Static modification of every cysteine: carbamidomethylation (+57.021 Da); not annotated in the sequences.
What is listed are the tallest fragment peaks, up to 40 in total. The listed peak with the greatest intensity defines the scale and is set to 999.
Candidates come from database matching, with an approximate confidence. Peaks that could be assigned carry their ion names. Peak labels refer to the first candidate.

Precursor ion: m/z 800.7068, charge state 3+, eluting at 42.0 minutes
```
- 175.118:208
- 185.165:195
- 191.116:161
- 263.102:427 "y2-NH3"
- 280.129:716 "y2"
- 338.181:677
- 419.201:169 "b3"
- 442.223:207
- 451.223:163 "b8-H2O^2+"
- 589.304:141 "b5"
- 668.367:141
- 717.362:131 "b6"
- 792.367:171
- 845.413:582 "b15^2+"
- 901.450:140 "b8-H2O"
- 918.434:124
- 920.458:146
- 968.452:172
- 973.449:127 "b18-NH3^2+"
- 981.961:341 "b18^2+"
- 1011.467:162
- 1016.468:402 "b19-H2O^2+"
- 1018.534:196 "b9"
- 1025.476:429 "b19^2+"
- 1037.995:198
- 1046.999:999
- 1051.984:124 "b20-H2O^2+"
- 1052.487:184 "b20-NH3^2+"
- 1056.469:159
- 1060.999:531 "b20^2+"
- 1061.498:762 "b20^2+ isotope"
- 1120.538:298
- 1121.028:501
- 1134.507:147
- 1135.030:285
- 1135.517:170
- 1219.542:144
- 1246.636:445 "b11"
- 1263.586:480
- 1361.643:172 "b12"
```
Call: FRDAVQTTVIDDRGDGSESAFN (0.90)
Chemical formula: C100H154N30O39
Calculated monoisotopic mass: 2399.0989 Da
Error: -0.2 ppm
Explained intensity: 52%
Bonds covered: 10 of 21
Protein's organism: Phaeodactylum tricornutum
Neutral mass: 2399.099 Da
Order not fixed by the main ion series: F1-D3, A4-V5, T7-V9, I10-D11, R13-D15, G16-E18, F21-N22

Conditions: Species: Phaeodactylum tricornutum. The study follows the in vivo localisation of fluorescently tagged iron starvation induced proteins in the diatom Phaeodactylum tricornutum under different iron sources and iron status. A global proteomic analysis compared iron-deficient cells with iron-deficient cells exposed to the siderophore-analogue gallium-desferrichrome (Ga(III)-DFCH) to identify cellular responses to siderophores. Protein cleavage by trypsin. MS used: Q Exactive Plus.